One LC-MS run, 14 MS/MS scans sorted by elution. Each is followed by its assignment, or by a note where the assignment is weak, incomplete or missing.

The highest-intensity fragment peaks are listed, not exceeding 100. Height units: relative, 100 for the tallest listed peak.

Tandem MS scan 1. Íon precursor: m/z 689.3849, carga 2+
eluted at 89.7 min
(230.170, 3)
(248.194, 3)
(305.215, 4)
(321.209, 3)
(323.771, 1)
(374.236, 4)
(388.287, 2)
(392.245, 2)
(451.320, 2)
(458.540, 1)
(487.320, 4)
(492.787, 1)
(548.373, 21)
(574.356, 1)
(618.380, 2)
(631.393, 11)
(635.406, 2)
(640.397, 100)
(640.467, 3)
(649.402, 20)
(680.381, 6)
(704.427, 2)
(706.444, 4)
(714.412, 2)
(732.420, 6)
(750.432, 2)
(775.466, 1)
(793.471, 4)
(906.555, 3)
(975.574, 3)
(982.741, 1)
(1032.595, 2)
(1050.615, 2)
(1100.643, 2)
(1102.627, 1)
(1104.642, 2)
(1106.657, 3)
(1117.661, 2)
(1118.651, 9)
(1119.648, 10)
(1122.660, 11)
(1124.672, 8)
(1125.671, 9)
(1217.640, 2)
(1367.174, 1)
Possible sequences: {"[TMTpro]-S[Phospho]LSGTPK[TMTpro]": "firm, 98%"}
Calculated monoisotopic mass: 1376.7562 Da | Protein match: Protein KIBRA (WWC1, Q8IX03) | Measured neutral mass: 1376.755 Da
Assigned peaks: 305.215 = whole tag, 451.320 = y1, 487.320 = b2-H3PO4, 548.373 = y2, 574.356 = b3-H3PO4, 640.397 = precursor-H3PO4²⁺, 680.381 = precursor-H2O²⁺, 706.444 = y4, 732.420 = b5-H3PO4, 775.466 = y5-H2O, 793.471 = y5, 906.555 = y6

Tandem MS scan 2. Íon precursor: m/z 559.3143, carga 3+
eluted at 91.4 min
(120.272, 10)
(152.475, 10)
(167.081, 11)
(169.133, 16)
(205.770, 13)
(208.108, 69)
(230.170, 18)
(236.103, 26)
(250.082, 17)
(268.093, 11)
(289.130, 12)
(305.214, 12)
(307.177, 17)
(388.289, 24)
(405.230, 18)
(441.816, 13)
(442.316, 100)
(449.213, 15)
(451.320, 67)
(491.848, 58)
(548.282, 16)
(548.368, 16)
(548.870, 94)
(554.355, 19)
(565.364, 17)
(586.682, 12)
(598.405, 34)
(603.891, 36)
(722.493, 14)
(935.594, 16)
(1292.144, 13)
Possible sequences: {"[Acetyl]-SSS[Phospho]PVNVK[TMTpro]K[TMTpro]": "fair, 75%", "[Acetyl]-SS[Phospho]SPVNVK[TMTpro]K[TMTpro]": "speculative, 15%", "[Acetyl]-S[Phospho]SSPVNVK[TMTpro]K[TMTpro]": "speculative, 10%"}
The doubt is over which residue is modified.
Protein match: Heterogeneous nuclear ribonucleoprotein U (HNRNPU, Q00839) | Measured neutral mass: 1674.921 Da
Assigned peaks, taking the likeliest candidate: 305.214 = whole tag, 442.316 = y2²⁺, 451.320 = y1, 491.848 = y3²⁺, 548.870 = y4²⁺, 598.405 = y5²⁺

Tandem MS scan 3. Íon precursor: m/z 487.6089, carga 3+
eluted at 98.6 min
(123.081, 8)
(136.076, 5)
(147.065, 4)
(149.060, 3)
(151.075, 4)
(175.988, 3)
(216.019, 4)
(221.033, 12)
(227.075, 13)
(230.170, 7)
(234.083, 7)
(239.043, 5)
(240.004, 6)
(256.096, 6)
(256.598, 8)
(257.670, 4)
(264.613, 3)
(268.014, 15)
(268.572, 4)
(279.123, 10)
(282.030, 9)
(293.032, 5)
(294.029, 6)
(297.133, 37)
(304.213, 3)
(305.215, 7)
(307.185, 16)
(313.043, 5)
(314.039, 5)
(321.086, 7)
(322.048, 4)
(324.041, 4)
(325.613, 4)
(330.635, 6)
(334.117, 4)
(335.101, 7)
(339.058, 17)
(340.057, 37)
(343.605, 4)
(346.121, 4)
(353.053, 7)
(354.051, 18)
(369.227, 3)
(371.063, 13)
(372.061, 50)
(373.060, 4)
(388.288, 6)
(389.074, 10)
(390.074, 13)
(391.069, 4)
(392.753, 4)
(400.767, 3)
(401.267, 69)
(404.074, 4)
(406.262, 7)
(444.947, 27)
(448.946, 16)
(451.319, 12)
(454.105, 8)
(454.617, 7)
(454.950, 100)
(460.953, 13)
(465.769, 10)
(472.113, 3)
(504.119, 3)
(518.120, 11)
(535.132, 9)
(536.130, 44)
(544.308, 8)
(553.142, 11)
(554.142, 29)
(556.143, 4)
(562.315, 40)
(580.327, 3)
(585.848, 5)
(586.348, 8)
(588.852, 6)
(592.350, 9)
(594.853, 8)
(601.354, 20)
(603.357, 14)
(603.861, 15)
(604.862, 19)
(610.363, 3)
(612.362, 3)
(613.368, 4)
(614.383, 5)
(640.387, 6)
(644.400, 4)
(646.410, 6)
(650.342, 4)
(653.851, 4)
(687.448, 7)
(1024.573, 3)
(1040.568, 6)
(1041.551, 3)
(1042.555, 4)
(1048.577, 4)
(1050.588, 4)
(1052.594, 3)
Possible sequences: {"[TMTpro]-TSS[Phospho]PPRK[TMTpro]": "tentative, 60%", "[TMTpro]-TS[Phospho]SPPRK[TMTpro]": "speculative, 30%"}
The doubt is over which residue is modified.
Protein match: Serine/arginine repetitive matrix protein 1 (SRRM1, Q8IYB3) | Measured neutral mass: 1459.805 Da
Assigned peaks, taking the likeliest candidate: 304.213 = y2²⁺, 305.215 = whole tag, 392.753 = y4-NH3²⁺, 401.267 = y4²⁺, 406.262 = b1, 451.319 = y1, 454.950 = precursor-H3PO4³⁺, 562.315 = b3-H3PO4, 687.448 = y3-NH3

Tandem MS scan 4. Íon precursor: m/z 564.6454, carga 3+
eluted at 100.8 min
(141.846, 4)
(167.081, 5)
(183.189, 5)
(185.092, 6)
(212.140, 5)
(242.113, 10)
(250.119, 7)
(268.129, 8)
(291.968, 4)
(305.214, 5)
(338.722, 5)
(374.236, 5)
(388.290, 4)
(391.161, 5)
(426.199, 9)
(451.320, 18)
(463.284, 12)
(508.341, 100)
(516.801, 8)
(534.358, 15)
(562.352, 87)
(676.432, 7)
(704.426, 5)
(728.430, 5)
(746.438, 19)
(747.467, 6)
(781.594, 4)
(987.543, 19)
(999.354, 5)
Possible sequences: {"[TMTpro]-TGVPSTAS[Phospho]VGK[TMTpro]": "firm, 98%"}
Calculated monoisotopic mass: 1690.9152 Da | Protein match: Protein ITPRID2 (ITPRID2, P28290) | Measured neutral mass: 1690.914 Da
Assigned peaks: 167.081 = internal-PS-H2O, 185.092 = internal-PS, 305.214 = whole tag, 338.722 = y4-H3PO4²⁺, 374.236 = y5-H3PO4²⁺, 451.320 = y1, 463.284 = b2, 508.341 = y2, 516.801 = y8-H3PO4²⁺, 534.358 = a3, 562.352 = b3, 676.432 = y4-H3PO4, 728.430 = b5-H2O, 746.438 = b5, 747.467 = y5-H3PO4, 987.543 = b8-H3PO4

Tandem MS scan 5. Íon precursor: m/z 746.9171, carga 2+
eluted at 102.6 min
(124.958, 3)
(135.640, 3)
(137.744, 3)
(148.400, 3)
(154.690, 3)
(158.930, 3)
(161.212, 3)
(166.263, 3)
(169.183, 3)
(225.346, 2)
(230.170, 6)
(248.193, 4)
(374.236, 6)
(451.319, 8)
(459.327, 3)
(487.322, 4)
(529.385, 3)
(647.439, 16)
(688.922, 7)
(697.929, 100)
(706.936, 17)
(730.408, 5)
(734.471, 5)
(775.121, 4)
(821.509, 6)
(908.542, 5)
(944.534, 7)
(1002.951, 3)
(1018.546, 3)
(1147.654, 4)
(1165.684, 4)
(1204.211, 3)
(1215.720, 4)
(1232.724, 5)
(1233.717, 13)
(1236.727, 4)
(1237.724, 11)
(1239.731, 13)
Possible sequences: {"[TMTpro]-S[Phospho]LSSSPVK[TMTpro]": "firm, 98%"}
Calculated monoisotopic mass: 1491.8195 Da | Protein match: Cdc42 effector protein 4 (CDC42EP4, Q9H3Q1) | Measured neutral mass: 1491.820 Da
Assigned peaks: 451.319 = y1, 487.322 = b2-H3PO4, 647.439 = y3, 697.929 = precursor-H3PO4²⁺, 734.471 = y4, 821.509 = y5, 908.542 = y6, 944.534 = b7-H3PO4

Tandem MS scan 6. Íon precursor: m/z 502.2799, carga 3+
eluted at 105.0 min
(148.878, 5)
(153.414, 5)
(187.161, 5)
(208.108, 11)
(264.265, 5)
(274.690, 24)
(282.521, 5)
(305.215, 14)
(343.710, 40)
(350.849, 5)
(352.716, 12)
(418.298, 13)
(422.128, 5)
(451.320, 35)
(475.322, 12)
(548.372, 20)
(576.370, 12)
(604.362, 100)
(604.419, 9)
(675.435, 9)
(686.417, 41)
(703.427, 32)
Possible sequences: {"[TMTpro]-IGEVSS[Phospho]PK[TMTpro]": "fair, 80%", "[TMTpro]-IGEVS[Phospho]SPK[TMTpro]": "speculative, 15%"}
The doubt is over which residue is modified.
Protein match: Replication factor C subunit 1 (RFC1, P35251) | Measured neutral mass: 1503.818 Da
Assigned peaks, taking the likeliest candidate: 274.690 = y2²⁺, 305.215 = whole tag, 352.716 = y4-H3PO4²⁺, 418.298 = b1, 451.320 = y1, 475.322 = b2, 548.372 = y2, 576.370 = a3, 604.362 = b3, 675.435 = a4, 703.427 = b4

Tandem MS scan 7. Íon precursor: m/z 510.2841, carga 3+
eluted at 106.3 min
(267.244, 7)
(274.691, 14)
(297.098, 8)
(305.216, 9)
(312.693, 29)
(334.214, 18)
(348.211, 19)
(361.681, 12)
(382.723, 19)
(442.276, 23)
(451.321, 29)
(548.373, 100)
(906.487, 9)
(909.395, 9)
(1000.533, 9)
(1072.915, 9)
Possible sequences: {"[TMTpro]-HLS[Phospho]ASTPK[TMTpro]": "firm, 98%"}
Calculated monoisotopic mass: 1527.8307 Da | Protein match: Protein capicua homolog (CIC, Q96RK0) | Measured neutral mass: 1527.830 Da
Assigned peaks: 274.691 = y2²⁺, 305.216 = whole tag, 312.693 = b3-H3PO4²⁺, 348.211 = b4-H3PO4²⁺, 361.681 = b3²⁺, 442.276 = b1, 451.321 = y1, 548.373 = y2

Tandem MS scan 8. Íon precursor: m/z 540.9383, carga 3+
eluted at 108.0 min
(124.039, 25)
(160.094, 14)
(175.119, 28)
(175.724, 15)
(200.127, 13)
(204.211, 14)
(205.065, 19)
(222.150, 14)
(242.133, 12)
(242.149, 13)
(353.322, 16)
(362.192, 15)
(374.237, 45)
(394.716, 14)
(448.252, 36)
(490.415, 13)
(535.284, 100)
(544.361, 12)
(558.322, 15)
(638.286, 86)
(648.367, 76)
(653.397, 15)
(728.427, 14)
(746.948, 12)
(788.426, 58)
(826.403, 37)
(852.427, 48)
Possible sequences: {"[TMTpro]-S[Phospho]PSLGM[Oxidation]LSTATR": "firm, 99%"}
Calculated monoisotopic mass: 1619.7915 Da | Protein match: Genetic suppressor element 1 (GSE1, Q14687) | Measured neutral mass: 1619.793 Da
Assigned peaks: 175.119 = y1, 205.065 = internal-GM[Oxidation], 448.252 = y4, 535.284 = y5, 558.322 = b3-H3PO4, 638.286 = b3-H2O, 648.367 = y6, 728.427 = b5-H3PO4, 788.426 = y8-CH4SO, 826.403 = b5, 852.427 = y8

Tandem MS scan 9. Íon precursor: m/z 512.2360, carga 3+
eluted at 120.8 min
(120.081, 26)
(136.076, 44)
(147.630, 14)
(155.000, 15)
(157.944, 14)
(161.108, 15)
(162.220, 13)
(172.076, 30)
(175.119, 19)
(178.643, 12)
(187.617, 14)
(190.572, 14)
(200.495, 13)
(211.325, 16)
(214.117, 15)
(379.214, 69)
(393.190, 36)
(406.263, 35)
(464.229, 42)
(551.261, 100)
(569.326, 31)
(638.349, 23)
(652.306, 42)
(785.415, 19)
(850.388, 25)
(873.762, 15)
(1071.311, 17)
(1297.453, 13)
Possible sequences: {"[TMTpro]-TYS[Phospho]FTSAMSR": "firm, 99%"}
Calculated monoisotopic mass: 1533.6859 Da | Protein match: Ral GTPase-activating protein subunit alpha-2 (RALGAPA2, Q2PPJ7) | Measured neutral mass: 1533.686 Da
Assigned peaks: 120.081 = immonium F, 136.076 = immonium Y, 175.119 = y1, 393.190 = y3, 406.263 = b1, 464.229 = y4, 551.261 = y5, 569.326 = b2, 638.349 = b3-H3PO4, 652.306 = y6, 785.415 = b4-H3PO4

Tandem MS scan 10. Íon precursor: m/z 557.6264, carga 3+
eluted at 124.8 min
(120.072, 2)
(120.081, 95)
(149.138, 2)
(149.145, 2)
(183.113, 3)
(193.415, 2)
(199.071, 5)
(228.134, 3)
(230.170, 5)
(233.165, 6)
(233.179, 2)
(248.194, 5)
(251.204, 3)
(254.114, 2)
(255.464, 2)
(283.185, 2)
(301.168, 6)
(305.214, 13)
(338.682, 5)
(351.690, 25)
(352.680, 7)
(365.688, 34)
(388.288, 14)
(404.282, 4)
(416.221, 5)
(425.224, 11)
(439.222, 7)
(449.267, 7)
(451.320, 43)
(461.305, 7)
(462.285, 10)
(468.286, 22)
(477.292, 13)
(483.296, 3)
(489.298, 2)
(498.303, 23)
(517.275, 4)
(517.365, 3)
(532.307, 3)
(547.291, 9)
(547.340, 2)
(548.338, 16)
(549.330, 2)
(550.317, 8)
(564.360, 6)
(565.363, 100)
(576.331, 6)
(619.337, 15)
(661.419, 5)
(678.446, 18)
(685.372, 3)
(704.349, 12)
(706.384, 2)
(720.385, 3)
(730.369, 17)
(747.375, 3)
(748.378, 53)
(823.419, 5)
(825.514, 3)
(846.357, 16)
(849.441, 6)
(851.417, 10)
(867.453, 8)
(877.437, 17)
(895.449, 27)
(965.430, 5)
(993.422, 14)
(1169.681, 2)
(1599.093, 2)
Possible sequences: {"[TMTpro]-SGTS[Phospho]EFLNK[TMTpro]": "firm, 98%"}
Calculated monoisotopic mass: 1669.8573 Da | Protein match: Endoplasmin (HSP90B1, P14625) | Measured neutral mass: 1669.857 Da
Assigned peaks: 120.081 = immonium F, 228.134 = internal-LN, 283.185 = y2²⁺, 305.214 = whole tag, 449.267 = b2, 451.320 = y1, 532.307 = b3-H2O, 548.338 = y2-NH3, 550.317 = b3, 565.363 = y2, 619.337 = b4-H3PO4, 661.419 = y3-NH3, 678.446 = y3, 748.378 = b5-H3PO4, 825.514 = y4, 846.357 = b5, 895.449 = b6-H3PO4, 965.430 = a6, 993.422 = b6

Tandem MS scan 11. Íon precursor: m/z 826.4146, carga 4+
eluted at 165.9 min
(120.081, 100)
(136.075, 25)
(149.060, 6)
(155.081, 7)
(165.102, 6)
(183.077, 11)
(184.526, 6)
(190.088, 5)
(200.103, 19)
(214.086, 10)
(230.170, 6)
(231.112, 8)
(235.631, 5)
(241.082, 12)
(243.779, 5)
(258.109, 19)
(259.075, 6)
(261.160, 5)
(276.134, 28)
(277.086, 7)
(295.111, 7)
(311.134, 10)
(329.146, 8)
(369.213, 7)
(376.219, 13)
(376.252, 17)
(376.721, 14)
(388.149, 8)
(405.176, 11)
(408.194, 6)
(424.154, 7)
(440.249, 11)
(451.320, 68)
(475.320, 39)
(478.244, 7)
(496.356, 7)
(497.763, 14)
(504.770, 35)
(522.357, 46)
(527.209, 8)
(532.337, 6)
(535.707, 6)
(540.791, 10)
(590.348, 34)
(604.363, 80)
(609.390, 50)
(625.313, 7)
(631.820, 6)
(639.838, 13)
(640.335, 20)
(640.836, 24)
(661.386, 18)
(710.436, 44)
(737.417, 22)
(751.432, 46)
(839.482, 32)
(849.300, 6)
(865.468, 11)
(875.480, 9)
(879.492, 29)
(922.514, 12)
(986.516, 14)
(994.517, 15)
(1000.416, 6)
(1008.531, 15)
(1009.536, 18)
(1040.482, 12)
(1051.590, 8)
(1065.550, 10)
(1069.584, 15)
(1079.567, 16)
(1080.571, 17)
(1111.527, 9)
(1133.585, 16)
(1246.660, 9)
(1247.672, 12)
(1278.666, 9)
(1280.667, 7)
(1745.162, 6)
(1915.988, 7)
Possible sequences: {"[TMTpro]-AVEFQEAQAYADDNSLLFM[Oxidation]ETSAK[TMTpro]": "firm, 99%"}
Calculated monoisotopic mass: 3301.6310 Da | Protein match: Ras-related protein Rab-5C (RAB5C, P51148) | Measured neutral mass: 3301.629 Da
Assigned peaks: 120.081 = immonium F, 136.075 = immonium Y, 200.103 = internal-AQ, 258.109 = internal-QE, 259.075 = internal-M[Oxidation]E-H2O, 261.160 = internal-LF, 276.134 = internal-FQ, 277.086 = internal-M[Oxidation]E, 295.111 = internal-FM[Oxidation], 311.134 = internal-QEA-H2O, 329.146 = internal-QEA, 376.252 = b1, 405.176 = internal-EFQ, 408.194 = internal-LFM[Oxidation], 424.154 = internal-FM[Oxidation]E, 451.320 = y1, 475.320 = b2, 522.357 = y2, 604.363 = b3, 609.390 = y3, 710.436 = y4, 751.432 = b4, 839.482 = y5, 879.492 = b5, 922.514 = y6-CH4SO, 986.516 = y6, 1008.531 = b6, 1009.536 = b6 13C, 1069.584 = y7-CH4SO, 1079.567 = b7, 1080.571 = b7 13C, 1133.585 = y7, 1246.660 = y8, 1247.672 = y8 13C, 1278.666 = b9

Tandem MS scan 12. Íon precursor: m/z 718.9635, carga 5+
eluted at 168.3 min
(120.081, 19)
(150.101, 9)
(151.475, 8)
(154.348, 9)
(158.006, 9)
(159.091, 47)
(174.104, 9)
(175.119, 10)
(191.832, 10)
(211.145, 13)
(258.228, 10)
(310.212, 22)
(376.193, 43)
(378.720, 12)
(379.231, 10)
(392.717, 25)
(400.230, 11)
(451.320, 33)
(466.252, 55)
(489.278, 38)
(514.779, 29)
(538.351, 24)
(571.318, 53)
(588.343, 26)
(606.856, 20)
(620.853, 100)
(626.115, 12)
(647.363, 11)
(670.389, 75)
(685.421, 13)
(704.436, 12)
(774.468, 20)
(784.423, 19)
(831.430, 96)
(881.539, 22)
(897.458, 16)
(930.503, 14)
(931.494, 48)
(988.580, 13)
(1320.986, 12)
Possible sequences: {"[TMTpro]-LNDHFPLVVWQTGSGTQTNM[Oxidation]NVNEVISNR": "good, 90%"}
Calculated monoisotopic mass: 3589.7908 Da | Protein match: Fumarate hydratase, mitochondrial (FH, P07954) | Measured neutral mass: 3589.781 Da
Assigned peaks: 120.081 = immonium F, 159.091 = immonium W, 175.119 = y1, 211.145 = internal-PL, 310.212 = internal-PLV, 376.193 = y3, 392.717 = b4²⁺, 466.252 = b5²⁺, 489.278 = y4, 514.779 = b6²⁺, 571.318 = b7²⁺, 588.343 = y5, 620.853 = b8²⁺, 647.363 = b3, 670.389 = b9²⁺, 784.423 = b4, 831.430 = y7, 930.503 = y8, 931.494 = b5

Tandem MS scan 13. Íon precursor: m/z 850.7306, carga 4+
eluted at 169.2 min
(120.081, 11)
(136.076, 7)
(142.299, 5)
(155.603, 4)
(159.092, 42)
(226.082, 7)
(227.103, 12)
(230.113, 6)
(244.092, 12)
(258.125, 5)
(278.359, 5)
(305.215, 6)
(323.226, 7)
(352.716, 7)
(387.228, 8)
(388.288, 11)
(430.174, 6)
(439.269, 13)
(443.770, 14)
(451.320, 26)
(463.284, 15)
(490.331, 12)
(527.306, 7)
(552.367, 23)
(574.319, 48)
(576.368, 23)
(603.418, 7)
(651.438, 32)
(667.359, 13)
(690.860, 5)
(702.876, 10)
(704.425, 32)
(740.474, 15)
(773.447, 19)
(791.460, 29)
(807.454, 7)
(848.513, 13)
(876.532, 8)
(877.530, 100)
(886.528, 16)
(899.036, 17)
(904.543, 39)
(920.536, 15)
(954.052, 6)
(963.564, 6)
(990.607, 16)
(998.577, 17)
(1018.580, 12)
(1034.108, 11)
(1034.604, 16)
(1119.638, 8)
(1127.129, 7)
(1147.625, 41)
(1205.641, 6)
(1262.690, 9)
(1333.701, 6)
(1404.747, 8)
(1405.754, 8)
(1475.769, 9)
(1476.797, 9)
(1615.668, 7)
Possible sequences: {"[TMTpro]-SALQSINEWAAQTTDGK[TMTpro]LPEVTK[TMTpro]": "firm, 99%"}
Calculated monoisotopic mass: 3398.8867 Da | Protein match: Serpin H1 (SERPINH1, P50454) | Measured neutral mass: 3398.893 Da
Assigned peaks: 159.092 = immonium W, 226.082 = internal-NE-H2O, 227.103 = internal-PE, 230.113 = internal-QT, 244.092 = internal-NE, 258.125 = internal-WA, 305.215 = whole tag, 430.174 = internal-NEW, 439.269 = y5²⁺, 451.320 = y1, 463.284 = b2, 490.331 = internal-GK[TMTpro], 552.367 = y2, 576.368 = b3, 603.418 = internal-GK[TMTpro]L, 651.438 = y3, 704.425 = b4, 740.474 = y8²⁺, 773.447 = b5-H2O, 791.460 = b5, 848.513 = y10²⁺, 877.530 = y5, 886.528 = b6-H2O, 899.036 = y11²⁺, 904.543 = b6, 954.052 = y12-H2O²⁺, 990.607 = y6, 998.577 = y13²⁺, 1018.580 = b7, 1034.108 = y14²⁺, 1034.604 = y14²⁺ 13C, 1119.638 = a8, 1127.129 = y15²⁺, 1147.625 = b8, 1205.641 = b17²⁺, 1333.701 = b9, 1404.747 = b10, 1405.754 = b10 13C, 1475.769 = b11

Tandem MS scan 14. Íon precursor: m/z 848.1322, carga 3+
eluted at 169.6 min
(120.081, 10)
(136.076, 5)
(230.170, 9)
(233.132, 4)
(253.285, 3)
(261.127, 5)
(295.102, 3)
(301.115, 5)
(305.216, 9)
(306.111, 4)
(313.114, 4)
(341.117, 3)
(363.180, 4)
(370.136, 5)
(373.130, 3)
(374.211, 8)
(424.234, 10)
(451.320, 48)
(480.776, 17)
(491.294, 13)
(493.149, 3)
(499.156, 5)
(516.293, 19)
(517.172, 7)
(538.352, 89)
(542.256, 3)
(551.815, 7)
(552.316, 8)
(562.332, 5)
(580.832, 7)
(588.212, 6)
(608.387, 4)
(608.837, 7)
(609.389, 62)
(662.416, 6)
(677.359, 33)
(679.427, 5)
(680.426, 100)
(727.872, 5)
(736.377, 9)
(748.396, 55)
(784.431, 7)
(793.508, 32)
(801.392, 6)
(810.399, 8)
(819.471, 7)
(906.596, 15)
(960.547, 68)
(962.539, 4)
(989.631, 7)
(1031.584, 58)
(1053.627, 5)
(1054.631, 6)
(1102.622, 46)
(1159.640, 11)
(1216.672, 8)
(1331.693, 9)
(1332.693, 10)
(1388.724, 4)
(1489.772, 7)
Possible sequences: {"[TMTpro]-WADAVIAAGGDGTM[Oxidation]LLAASK[TMTpro]": "firm, 99%"}
Calculated monoisotopic mass: 2541.3758 Da | Protein match: NAD kinase 2, mitochondrial (NADK2, Q4G0N4) | Measured neutral mass: 2541.375 Da
Assigned peaks: 233.132 = internal-M[Oxidation]L-CO, 261.127 = internal-M[Oxidation]L, 301.115 = internal-AGGD, 305.216 = whole tag, 306.111 = internal-GTM[Oxidation], 374.211 = internal-M[Oxidation]LL, 451.320 = y1, 491.294 = b1, 538.352 = y2, 562.332 = b2, 609.389 = y3, 662.416 = y4-H2O, 677.359 = b3, 680.426 = y4, 748.396 = b4, 793.508 = y5, 906.596 = y6, 960.547 = b6, 989.631 = y7-CH4SO, 1031.584 = b7, 1053.627 = y7, 1054.631 = y7 13C, 1102.622 = b8, 1159.640 = b9, 1216.672 = b10, 1331.693 = b11, 1332.693 = b11 13C, 1388.724 = b12, 1489.772 = b13

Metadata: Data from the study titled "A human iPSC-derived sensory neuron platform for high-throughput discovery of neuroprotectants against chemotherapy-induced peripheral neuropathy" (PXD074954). In terms of species, the sample is from Homo sapiens. SDS lysis, reduction/alkylation, methanol/chloroform precipitation, Lys-C/trypsin digestion, Fe-NTA phosphopeptide enrichment, TMTpro 18plex labelling, high-pH reversed-phase fractionation into 24 fractions, LC-MS/MS on Orbitrap Ascend. Sample details: run type: fraction series; extract: Fe-NTA phosphopeptide enrichment; fraction: 1. Digest: trypsin. MS/MS on Orbitrap Ascend, fragmentation by HCD.